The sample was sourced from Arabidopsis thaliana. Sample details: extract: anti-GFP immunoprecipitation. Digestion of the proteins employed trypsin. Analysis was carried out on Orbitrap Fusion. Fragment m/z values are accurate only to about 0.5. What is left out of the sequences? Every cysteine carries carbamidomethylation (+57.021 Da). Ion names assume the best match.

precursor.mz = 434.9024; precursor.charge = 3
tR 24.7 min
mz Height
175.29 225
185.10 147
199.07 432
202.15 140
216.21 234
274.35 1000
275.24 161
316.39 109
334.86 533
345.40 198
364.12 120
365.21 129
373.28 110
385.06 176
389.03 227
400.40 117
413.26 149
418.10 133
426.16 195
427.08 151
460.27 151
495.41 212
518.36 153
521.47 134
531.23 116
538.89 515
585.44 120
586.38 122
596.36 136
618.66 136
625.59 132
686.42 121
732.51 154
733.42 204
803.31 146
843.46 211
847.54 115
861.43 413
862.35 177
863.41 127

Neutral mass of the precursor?
1301.685 Da; that is (m/z − 1.00728) times 3.

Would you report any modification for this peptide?
No, none to report.

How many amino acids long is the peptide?
Its length is 11 residues.

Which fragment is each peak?
175.29 (y1 +R), 274.35 (y2 +V), 518.36 (y4 +ED), 732.51 (y6 +DV), 861.43 (y7 +E), 495.41 (y8++ +K), 538.89 (y9++ +S), 686.42 (b6), 334.86 (b6-H2O++), 199.07 (a2), 862.35 (y7 isotope)

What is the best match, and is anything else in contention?
LISKEDVEDVR
How sure: 0.99

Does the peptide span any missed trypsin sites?
Missed cleavages: 1; C-terminal to K4.